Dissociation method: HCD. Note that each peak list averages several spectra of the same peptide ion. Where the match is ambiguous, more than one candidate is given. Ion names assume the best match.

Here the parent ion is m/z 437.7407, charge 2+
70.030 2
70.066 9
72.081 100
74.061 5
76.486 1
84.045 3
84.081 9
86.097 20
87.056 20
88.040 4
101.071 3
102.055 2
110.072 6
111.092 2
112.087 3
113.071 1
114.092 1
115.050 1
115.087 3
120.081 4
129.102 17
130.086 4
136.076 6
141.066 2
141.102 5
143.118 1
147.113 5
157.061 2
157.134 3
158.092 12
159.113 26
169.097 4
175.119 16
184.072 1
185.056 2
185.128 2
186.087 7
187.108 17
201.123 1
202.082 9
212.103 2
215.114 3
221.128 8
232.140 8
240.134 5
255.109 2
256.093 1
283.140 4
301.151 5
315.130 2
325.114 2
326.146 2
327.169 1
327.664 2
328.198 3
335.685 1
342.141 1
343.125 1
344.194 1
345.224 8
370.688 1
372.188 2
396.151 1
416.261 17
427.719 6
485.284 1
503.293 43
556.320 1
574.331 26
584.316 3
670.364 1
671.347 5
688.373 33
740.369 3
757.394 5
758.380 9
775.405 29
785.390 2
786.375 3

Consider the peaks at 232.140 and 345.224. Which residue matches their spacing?
Delta = 113.084; match: leucine or isoleucine (L/I) (residue mass 113.084).

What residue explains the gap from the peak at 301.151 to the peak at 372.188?
The peaks are 71.037 apart, matching alanine (A) with residue mass 71.037.

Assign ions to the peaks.
* 175.119 = y1 +R
* 232.140 = y2 +G
* 345.224 = y3 +L
* 416.261 = y4 +A
* 503.293 = y5 +S
* 574.331 = y6 +A
* 688.373 = y7 +N
* 775.405 = y8 +S
* 187.108 = b2 +VS
* 301.151 = b3 +N
* 372.188 = b4 +A
* 158.092 = y1-NH3
* 215.114 = y2-NH3
* 328.198 = y3-NH3
* 485.284 = y5-H2O
* 556.320 = y6-H2O
* 670.364 = y7-H2O
* 671.347 = y7-NH3
* 335.685 = y7-H2O(2+)
* 757.394 = y8-H2O
* 758.380 = y8-NH3
* 169.097 = b2-H2O
* 283.140 = b3-H2O
* 159.113 = a2
* 344.194 = a4
* 157.134 = internal AL-CO
* 184.072 = internal SN-H2O
* 185.128 = internal AL
* 186.087 = internal NA
* 202.082 = internal SN
* 72.081 = imm. V
* 86.097 = imm. L/I
* 87.056 = imm. N
* 112.087 = imm. R-NH3

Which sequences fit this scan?
* VSNASALGR [0.99]

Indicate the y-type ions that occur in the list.
y1, y2, y3, y4, y5, y6, y7 and y8.

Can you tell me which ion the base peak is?
The signal at m/z 72.081 is annotated imm. V: the immonium ion of valine.